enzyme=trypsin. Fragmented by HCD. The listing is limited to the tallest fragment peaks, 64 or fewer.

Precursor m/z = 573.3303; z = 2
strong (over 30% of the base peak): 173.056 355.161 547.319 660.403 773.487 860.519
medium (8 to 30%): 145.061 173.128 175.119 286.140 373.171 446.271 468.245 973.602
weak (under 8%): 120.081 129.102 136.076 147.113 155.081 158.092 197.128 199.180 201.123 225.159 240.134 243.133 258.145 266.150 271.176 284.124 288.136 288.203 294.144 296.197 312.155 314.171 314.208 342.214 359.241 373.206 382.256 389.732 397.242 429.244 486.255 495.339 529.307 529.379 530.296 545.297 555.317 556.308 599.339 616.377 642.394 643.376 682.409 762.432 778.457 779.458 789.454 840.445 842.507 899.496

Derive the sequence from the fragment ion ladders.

The 2+ precursor at m/z 573.3303 corresponds to a neutral mass of 1144.646 Da.

y series, C-terminal end first, starting from the mass of water plus a proton (19.018):
y1 175.119: +156.101 = R
y2 288.203: +113.084 = L/I
y3 359.241: +71.038 = A
y4 446.271: +87.030 = S
y5 547.319: +101.048 = T
y6 660.403: +113.084 = L/I
y7 773.487: +113.084 = L/I
y8 860.519: +87.032 = S
y9 973.602: +113.083 = L/I
Delta (MH+ - last y): 172.05 = a gap consistent with D + G

Here is the b series, read from the N-terminus and starting from a proton (1.007):
b? 173.056: +172.049 = a gap consistent with D + G
b? 286.140: +113.084 = L/I
b? 373.171: +87.031 = S
b? 486.255: +113.084 = L/I
b? 599.339: +113.084 = L/I

Combined: (172.049 Da)LSLLTSALR. These steps give only the mass of each gap. L is written for L/I.

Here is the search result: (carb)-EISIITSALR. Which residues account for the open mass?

(carb)-E weighs 172.048, for the gap of 172.049.
The peptide's calculated mass is 1144.645 Da.

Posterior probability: 99%
Ions assigned:
175.119: y1
288.203: y2
359.241: y3
446.271: y4
547.319: y5
660.403: y6
773.487: y7
860.519: y8
973.602: y9
173.056: b1
286.140: b2
373.171: b3
486.255: b4
599.339: b5
158.092: y1-NH3
271.176: y2-NH3
342.214: y3-NH3
429.244: y4-NH3
529.307: y5-H2O
530.296: y5-NH3
642.394: y6-H2O
643.376: y6-NH3
842.507: y8-H2O
355.161: b3-H2O
468.245: b4-H2O
840.445: b8-H2O
145.061: a1
258.145: a2
173.128: int. IS-CO
201.123: int. IS
296.197: int. ISI-H2O
314.208: int. ISI
373.206: int. ITSA